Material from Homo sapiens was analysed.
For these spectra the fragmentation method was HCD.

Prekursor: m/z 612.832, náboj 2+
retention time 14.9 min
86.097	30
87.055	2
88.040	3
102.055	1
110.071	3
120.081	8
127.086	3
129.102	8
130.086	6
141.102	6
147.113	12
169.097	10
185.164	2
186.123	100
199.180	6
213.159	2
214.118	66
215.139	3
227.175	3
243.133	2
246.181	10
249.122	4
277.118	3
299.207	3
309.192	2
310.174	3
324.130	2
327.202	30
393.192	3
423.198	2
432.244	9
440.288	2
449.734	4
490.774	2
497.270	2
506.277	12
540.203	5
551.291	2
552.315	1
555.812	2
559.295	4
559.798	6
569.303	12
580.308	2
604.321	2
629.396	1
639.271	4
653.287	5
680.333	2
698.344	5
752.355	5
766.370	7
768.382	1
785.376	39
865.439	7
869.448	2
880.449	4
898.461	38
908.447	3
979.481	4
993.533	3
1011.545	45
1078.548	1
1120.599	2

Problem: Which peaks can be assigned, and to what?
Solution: y(1) 147.11, y(2) 246.18, y(4) 432.24, y(5) 569.30, y(6) 698.34, y(7) 785.38, y(7)^2 393.19, y(8) 898.46, y(8)^2 449.73, y(9) 1011.55, y(9)^2 506.28, y(10)^2 555.81, b(2) 214.12, b(3) 327.20, b(4) 440.29, b(9) 979.48, b(10) 1078.55, y(1)-H2O 129.10, y(1)-NH3 130.09, y(5)-H2O 551.29, y(6)-H2O 680.33, y(8)-H2O 880.45, y(9)-H2O 993.53, y(9)-H2O^2 497.27, b(3)-H2O 309.19, b(3)-NH3 310.17, a(1) 87.06, a(2) 186.12, a(3) 299.21, parent-NH3^2 604.32, internal VL-CO 185.16, internal LL-CO 199.18, internal VL 213.16, internal LL 227.18, internal EHG 324.13, internal HGEV 423.20, imm(L/I) 86.10, imm(E) 102.06, imm(H) 110.07

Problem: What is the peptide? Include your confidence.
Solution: NVLLSEHGEVK
Reliability: 99%
Alternative assignments: none in contention